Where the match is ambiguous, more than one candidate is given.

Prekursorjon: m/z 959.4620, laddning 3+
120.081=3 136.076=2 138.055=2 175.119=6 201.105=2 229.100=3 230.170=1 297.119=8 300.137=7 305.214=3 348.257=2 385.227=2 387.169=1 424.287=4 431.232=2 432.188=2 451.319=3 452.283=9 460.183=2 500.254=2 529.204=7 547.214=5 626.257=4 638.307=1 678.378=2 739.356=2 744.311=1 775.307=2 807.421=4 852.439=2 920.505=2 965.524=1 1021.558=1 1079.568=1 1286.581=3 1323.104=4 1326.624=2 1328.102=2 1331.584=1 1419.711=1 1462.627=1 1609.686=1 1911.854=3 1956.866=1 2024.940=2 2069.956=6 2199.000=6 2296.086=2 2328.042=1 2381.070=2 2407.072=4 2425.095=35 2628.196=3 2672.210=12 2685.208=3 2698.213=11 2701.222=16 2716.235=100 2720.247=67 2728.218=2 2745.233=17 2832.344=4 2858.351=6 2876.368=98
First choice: none found
Neutral mass: 2875.364 Da

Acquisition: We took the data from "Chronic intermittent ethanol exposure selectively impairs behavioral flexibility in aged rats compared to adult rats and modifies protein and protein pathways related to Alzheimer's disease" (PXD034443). Sample species: Rattus norvegicus. Sample details: material: hippocampus; time: aged (70 weeks old at start); tmt mix: ethanol gavage and water gavage rats; fraction: 19. Proteolytic enzyme: trypsin. Instrument of acquisition: Q Exactive HF.